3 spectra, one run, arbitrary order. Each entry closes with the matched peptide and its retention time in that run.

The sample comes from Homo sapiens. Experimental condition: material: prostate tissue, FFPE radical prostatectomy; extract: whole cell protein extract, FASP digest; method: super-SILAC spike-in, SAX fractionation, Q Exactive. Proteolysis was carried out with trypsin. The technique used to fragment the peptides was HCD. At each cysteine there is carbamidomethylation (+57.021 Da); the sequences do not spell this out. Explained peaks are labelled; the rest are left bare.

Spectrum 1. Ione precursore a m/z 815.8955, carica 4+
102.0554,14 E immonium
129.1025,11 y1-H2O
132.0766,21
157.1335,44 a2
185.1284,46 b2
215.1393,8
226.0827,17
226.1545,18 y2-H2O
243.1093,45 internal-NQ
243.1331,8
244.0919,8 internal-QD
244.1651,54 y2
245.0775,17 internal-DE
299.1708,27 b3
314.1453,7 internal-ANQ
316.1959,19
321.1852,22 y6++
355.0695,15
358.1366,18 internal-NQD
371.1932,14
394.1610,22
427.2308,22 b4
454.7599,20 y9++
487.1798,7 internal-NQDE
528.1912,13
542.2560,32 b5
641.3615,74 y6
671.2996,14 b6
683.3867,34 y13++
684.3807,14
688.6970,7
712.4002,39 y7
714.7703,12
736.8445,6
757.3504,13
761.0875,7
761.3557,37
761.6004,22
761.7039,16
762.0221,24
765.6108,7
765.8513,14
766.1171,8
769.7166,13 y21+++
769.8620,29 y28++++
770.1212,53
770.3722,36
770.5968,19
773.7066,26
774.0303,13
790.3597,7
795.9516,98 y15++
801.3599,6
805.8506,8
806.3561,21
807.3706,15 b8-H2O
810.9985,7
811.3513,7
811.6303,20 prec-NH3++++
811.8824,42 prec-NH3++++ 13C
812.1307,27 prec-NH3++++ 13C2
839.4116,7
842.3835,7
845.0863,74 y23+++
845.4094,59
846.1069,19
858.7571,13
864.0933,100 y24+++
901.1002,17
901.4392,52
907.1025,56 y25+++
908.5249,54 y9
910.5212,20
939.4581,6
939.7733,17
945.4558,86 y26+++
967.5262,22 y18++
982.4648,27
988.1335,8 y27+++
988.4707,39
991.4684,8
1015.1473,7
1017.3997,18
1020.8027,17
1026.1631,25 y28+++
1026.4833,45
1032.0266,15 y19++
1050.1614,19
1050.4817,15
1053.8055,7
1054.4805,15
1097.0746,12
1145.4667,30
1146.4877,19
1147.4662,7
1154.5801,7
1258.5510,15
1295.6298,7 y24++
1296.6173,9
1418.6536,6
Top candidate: LANQDEGPEDEEDEVPKKQNSPVAPTAQPK
Conf.: 0.99
RT (min): 65.9

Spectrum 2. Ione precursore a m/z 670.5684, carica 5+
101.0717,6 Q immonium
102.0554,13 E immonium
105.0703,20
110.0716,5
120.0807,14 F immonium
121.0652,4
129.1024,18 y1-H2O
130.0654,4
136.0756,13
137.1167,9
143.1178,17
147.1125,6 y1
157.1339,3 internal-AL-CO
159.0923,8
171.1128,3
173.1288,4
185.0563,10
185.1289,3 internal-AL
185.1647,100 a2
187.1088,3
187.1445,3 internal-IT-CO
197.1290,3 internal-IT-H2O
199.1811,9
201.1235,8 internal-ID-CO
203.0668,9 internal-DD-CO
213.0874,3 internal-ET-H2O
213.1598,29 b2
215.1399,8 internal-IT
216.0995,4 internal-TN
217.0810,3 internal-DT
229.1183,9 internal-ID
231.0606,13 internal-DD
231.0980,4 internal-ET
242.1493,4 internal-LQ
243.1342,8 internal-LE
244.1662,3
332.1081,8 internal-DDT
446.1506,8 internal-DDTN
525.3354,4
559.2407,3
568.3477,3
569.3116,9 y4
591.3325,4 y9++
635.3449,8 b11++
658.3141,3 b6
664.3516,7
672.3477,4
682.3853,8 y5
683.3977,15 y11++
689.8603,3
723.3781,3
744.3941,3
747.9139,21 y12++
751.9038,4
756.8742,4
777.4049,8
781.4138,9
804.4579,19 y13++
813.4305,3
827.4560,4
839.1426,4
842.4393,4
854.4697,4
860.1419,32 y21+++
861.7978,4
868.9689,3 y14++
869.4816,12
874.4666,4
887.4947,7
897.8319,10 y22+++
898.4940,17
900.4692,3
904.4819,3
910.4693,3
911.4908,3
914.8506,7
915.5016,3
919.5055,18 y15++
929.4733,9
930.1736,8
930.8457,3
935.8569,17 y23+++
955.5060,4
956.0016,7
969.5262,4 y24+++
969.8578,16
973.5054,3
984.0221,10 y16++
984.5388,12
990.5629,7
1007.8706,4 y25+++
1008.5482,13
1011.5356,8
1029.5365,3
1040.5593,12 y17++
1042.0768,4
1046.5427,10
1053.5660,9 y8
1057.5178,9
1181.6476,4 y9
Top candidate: VIDDTNITRLQLETEIEALKEELLFM(+15.99)KK
Conf.: 0.99
RT (min): 184.7

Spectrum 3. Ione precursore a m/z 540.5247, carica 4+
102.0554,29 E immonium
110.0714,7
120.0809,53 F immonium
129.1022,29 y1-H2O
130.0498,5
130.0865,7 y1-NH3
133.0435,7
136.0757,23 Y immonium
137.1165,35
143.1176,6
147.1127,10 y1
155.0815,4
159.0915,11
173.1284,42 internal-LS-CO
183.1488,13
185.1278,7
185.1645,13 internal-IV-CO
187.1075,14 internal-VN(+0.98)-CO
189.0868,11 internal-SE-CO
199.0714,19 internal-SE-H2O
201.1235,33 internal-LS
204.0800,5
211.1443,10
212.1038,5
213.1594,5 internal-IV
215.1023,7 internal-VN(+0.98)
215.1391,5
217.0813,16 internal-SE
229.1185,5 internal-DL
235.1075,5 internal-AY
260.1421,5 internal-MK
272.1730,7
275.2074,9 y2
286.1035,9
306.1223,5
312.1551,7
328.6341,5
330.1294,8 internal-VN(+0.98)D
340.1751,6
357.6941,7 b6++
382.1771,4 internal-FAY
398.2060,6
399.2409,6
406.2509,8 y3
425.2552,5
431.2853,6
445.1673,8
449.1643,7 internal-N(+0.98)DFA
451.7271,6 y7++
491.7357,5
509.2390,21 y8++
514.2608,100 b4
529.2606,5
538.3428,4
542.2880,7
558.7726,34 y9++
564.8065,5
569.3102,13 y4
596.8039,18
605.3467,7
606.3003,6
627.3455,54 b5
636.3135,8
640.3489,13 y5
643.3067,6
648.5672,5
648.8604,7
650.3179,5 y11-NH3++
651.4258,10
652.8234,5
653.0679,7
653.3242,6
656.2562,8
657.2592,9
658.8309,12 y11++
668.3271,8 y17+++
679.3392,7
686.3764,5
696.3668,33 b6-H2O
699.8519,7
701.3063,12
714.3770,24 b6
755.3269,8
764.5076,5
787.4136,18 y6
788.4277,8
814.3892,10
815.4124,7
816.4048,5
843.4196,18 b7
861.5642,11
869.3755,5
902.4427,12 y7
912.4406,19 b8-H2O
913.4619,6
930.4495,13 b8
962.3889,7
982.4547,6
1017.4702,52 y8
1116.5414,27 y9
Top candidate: RLEDLSESIVN(+0.98)DFAYMKK
Conf.: 0.99
RT (min): 121.9